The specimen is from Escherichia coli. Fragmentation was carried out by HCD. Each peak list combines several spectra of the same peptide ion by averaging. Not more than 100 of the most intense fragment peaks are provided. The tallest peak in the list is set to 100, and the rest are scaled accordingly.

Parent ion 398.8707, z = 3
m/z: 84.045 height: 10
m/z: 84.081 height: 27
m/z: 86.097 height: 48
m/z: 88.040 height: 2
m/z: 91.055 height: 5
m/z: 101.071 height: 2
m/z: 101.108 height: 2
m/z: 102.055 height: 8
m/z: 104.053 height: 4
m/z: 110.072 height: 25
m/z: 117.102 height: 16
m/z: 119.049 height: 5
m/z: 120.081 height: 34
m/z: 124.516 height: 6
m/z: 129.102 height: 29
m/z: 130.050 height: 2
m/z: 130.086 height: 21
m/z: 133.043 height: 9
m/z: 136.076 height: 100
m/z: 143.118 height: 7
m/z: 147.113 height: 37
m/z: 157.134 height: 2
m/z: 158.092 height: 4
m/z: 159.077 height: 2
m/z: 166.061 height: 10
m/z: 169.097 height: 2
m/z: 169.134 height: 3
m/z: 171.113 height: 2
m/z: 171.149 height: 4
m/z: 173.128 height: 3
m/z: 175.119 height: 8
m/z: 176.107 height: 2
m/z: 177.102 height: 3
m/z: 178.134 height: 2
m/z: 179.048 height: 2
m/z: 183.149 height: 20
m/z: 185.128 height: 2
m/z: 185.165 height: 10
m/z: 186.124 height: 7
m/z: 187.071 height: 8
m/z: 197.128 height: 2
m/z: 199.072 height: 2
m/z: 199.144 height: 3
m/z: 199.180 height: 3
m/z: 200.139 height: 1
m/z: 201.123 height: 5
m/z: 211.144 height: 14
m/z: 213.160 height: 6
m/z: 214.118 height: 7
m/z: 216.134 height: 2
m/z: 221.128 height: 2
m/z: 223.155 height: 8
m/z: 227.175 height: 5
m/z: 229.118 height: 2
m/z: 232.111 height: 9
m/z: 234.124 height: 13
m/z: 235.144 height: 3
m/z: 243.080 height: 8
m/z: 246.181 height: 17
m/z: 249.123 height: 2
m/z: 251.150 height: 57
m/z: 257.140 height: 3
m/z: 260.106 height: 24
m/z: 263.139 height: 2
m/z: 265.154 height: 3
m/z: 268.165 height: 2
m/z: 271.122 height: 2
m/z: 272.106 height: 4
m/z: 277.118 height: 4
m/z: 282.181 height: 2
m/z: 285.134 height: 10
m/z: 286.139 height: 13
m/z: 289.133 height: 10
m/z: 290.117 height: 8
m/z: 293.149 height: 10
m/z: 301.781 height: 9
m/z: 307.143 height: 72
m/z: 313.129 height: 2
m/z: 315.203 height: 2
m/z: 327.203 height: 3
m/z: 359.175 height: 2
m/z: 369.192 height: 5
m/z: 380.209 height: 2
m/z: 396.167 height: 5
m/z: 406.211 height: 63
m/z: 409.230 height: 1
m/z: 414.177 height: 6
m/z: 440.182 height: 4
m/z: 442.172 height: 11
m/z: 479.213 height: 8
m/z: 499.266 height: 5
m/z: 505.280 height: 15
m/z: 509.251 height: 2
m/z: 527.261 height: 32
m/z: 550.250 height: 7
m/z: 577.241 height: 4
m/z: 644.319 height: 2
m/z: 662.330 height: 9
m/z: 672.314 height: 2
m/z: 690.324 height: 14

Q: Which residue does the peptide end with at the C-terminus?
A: Lysine (K)

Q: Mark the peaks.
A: 147.113 (y_1) | 307.143 (y_2) | 406.211 (y_3) | 505.280 (y_4) | 251.150 (b_2) | 527.261 (b_4) | 690.324 (b_5) | 129.102 (y_1-H2O) | 130.086 (y_1-NH3) | 289.133 (y_2-H2O) | 290.117 (y_2-NH3) | 380.209 (b_3-H2O) | 509.251 (b_4-H2O) | 672.314 (b_5-H2O) | 223.155 (a_2) | 499.266 (a_4) | 662.330 (a_5) | 171.149 (VV-CO internal) | 199.144 (VV internal) | 232.111 (VC[+57.0215]-CO internal) | 235.144 (YV-CO internal) | 249.123 (FE-CO internal) | 257.140 (HF-CO internal) | 260.106 (VC[+57.0215] internal) | 263.139 (YV internal) | 277.118 (FE internal) | 285.134 (HF internal) | 359.175 (VVC[+57.0215] internal) | 396.167 (HFE-H2O internal) | 414.177 (HFE internal) | 440.182 (FEY internal) | 577.241 (HFEY internal) | 84.045 (imm. E-H2O) | 84.081 (imm. K-NH3) | 86.097 (imm. L/I) | 101.108 (imm. K) | 102.055 (imm. E) | 110.072 (imm. H) | 120.081 (imm. F) | 133.043 (imm. C(cam)) | 136.076 (imm. Y)

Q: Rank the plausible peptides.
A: LHFEYVVC[+57.0215]K
Match probability: 0.99

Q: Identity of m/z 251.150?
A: The m/z 251.150 peak is b_2, meaning the first 2 residues (LH), charge 1+.

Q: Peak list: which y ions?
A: y1, y2, y3 and y4.

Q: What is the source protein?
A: Putative glycosyltransferase WbbK (wbbK, P37751), residues 70 to 78.